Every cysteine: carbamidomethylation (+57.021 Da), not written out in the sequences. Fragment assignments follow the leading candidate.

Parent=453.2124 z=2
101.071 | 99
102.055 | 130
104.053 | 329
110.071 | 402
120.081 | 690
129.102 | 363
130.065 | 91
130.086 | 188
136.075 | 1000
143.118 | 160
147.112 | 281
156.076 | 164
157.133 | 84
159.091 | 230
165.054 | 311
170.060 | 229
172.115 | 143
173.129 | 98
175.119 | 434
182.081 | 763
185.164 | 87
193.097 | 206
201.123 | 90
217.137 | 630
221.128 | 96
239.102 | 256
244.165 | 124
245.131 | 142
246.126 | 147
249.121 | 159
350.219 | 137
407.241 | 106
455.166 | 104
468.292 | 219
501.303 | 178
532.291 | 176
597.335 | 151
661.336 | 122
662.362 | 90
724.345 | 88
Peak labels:
y1 +Y: 182.081
y2 +G: 239.102
b3 +VLH: 350.219
b4 +G: 407.241
b7 +MEG: 724.345
a2: 185.164
imm(E): 102.055
imm(M): 104.053
imm(H): 110.071
imm(Y): 136.075
Best match: VLHGMEGY
How sure: highly likely, 95%
Modified residues: none
Chemical formula: C40H60N10O12S
Matched intensity: 35%
Cleavages seen: 4 of 7

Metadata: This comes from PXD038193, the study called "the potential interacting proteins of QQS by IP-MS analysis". The sample was sourced from Arabidopsis thaliana. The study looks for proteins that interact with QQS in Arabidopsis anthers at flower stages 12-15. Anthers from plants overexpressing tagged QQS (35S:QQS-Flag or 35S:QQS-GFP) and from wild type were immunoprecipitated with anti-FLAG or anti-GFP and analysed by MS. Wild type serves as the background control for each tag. Sample conditions: material: anthers; time: flower stage 12-15; genotype: QQS overexpression (35S:QQS-Flag); extract: anti-FLAG immunoprecipitation. The proteins underwent trypsin digestion. The peptide ions were fragmented by HCD; the mass spectrometer was LTQ.